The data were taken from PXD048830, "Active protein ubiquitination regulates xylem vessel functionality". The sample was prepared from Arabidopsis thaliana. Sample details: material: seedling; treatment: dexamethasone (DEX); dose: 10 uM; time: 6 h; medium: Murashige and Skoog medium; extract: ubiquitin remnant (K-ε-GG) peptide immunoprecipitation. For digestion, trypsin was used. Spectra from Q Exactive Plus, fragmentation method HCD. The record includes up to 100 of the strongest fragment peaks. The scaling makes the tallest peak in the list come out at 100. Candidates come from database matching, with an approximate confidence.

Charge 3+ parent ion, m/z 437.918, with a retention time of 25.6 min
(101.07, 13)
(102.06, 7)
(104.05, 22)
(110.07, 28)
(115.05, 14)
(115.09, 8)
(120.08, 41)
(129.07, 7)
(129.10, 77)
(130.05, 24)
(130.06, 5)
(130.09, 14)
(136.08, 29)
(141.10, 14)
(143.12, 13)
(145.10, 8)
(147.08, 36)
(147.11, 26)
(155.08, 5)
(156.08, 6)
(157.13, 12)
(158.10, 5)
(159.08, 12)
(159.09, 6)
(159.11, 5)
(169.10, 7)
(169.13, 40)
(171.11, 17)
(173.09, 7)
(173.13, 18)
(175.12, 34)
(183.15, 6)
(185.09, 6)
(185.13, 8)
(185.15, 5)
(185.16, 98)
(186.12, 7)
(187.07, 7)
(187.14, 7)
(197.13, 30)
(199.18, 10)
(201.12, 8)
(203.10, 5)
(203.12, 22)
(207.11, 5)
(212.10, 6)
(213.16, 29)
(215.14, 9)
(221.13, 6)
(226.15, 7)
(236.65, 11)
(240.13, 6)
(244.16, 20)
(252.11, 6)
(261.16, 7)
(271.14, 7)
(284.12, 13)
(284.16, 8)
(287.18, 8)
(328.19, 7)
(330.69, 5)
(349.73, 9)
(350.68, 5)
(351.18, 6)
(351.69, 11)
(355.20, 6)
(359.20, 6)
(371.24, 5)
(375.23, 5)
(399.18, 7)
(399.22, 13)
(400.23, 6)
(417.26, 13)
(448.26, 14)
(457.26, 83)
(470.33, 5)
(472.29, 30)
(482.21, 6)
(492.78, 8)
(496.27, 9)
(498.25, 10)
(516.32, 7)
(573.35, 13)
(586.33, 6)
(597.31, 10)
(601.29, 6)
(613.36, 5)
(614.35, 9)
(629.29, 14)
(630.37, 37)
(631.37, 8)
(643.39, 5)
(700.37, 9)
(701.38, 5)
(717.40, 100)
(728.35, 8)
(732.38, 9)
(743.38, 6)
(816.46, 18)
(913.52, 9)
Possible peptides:
1. LVDAPVSGGVK[GG]R: very strong
Formula: C56H98N18O18 | Calculated mass: 1310.7306 Da | Bond coverage: 10 of 11 | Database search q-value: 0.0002 | Neutral mass: 1310.732 Da
Fragment ions: 175.12 is y1 | 185.16 is a2 | 213.16 is b2 | 284.12 is DAP internal | 284.16 is PVS internal | 287.18 is y4 2+ | 328.19 is b3 | 355.20 is APVS internal | 359.20 is y6 2+ | 399.22 is b4 | 400.23 is y2-NH3 | 417.26 is y2 | 448.26 is y8-H2O 2+ | 457.26 is y8 2+ | 492.78 is y9 2+ | 496.27 is b5 | 516.32 is y3 | 573.35 is y4 | 630.37 is y5 | 700.37 is y6-NH3 | 717.40 is y6 | 816.46 is y7 | 913.52 is y8